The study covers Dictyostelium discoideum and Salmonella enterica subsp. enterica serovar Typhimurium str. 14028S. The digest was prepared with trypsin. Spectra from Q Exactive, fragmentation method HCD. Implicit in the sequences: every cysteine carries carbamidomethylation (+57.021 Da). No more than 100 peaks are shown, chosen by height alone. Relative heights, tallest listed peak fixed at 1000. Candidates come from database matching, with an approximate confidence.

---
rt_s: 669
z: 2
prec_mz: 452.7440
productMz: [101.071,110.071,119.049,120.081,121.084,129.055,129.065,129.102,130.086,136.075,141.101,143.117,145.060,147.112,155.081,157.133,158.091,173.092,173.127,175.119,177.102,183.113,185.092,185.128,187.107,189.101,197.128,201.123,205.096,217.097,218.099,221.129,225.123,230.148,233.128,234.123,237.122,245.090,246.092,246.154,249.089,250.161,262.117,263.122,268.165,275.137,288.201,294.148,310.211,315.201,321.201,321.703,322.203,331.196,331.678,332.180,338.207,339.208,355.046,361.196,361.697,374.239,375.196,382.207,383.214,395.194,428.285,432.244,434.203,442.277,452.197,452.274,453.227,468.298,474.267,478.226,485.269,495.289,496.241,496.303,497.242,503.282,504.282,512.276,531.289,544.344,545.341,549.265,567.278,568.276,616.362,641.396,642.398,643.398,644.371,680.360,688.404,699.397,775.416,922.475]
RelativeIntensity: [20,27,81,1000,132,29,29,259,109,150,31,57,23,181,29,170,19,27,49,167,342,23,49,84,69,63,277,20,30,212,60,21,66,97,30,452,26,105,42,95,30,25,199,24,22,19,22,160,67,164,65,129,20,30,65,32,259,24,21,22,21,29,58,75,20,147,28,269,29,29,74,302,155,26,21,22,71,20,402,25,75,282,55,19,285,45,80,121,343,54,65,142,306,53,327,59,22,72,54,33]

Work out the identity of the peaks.
* 147.112 = y1
* 294.148 = y2
* 395.194 = y3
* 496.241 = y4
* 567.278 = y5
* 680.360 = y6
* 225.123 = b2
* 338.207 = b3
* 129.102 = y1-H2O
* 130.086 = y1-NH3
* 230.148 = y2-CH4SO
* 331.196 = y3-CH4SO
* 432.244 = y4-CH4SO
* 478.226 = y4-H2O
* 503.282 = y5-CH4SO
* 549.265 = y5-H2O
* 275.137 = y5-H2O²⁺
* 616.362 = y6-CH4SO
* 331.678 = y6-H2O²⁺
* 197.128 = a2
* 310.211 = a3
* 101.071 = imm(Q)
* 332.180 = y6-H2O²⁺+i
* 339.208 = b3+i
* 497.242 = y4+i
* 504.282 = y5-CH4SO+i
* 568.276 = y5+i

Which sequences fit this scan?
[-17.0265]-QILATTM[+15.9949]K 99%

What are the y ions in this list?
y1, y2, y3, y4, y5 and y6.